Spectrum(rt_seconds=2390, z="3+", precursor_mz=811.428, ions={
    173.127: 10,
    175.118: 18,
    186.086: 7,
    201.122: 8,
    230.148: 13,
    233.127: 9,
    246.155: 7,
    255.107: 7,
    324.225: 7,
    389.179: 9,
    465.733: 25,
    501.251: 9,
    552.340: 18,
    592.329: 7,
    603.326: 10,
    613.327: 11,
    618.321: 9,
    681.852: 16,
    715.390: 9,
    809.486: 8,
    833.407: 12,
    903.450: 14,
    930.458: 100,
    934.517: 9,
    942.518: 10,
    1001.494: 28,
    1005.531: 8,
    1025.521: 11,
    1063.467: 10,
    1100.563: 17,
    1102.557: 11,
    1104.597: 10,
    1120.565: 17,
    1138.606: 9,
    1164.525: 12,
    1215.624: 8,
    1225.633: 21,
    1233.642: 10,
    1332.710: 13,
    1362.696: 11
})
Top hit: LDPLGIHTGESIVVAPSQTLNDR (90%)
Explained intensity: 54%; Bond coverage: 8 of 22; Observed mass: 2431.262 Da
Ions assigned: 175.118 [y1], 201.122 [a2], 465.733 [y8(2+)], 501.251 [y9(2+)], 618.321 [y5], 833.407 [y7], 903.450 [y17-H2O(2+)], 930.458 [y8], 1001.494 [y9], 1100.563 [y10], 1102.557 [b11-H2O], 1120.565 [b11], 1215.624 [b12-H2O], 1233.642 [b12], 1332.710 [b13]

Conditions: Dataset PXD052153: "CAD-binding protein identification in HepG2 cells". This sample is of Homo sapiens origin. Sample details: strain: HepG2; material: cell lysate; genotype: stable expression of FLAG-tagged CAD; treatment: pull-down with bait FLAG-CAD; extract: anti-FLAG M2 affinity purification, on-bead tryptic digest. Protease used: trypsin. The fragmentation method was HCD, and the measurements were made on Q Exactive.